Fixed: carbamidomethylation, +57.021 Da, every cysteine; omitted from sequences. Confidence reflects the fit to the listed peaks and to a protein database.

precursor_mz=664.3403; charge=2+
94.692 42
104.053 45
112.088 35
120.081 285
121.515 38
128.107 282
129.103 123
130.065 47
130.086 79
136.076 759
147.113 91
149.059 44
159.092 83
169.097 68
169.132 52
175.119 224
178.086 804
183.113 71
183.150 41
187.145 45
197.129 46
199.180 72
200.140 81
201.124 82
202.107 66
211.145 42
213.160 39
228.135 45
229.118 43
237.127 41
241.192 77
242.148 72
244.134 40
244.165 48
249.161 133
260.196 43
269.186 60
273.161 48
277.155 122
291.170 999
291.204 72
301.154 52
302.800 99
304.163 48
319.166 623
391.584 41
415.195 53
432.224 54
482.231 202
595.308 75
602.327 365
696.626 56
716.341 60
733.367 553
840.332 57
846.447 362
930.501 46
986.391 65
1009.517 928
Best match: [Acetyl]-YIYIMGIQER
P(correct): 85%
Also possible: none
Mods: acetylation on the N-terminus
Chemical formula: C61H94N14O17S
Share of listed intensity explained: 70%
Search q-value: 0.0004
Protein: NAD-dependent malic enzyme, mitochondrial (Me2, Q99KE1)
Observed mass: 1326.666 Da
Peaks accounted for: 104.053 [immonium M] | 112.088 [immonium R-NH3] | 136.076 [immonium Y] | 175.119 [y1] | 178.086 [a1] | 249.161 [int(IY-CO)] | 277.155 [int(IY)] | 291.170 [a2] | 301.154 [b2-H2O] | 304.163 [y2] | 319.166 [b2] | 415.195 [y3-NH3] | 432.224 [y3] | 482.231 [b3] | 595.308 [b4] | 602.327 [y5] | 716.341 [y6-NH3] | 733.367 [y6] | 846.447 [y7] | 1009.517 [y8]

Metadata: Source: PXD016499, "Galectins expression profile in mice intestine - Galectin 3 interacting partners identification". Sample: Mus musculus. Protein digestion was performed with trypsin. Acquired with HCD fragmentation.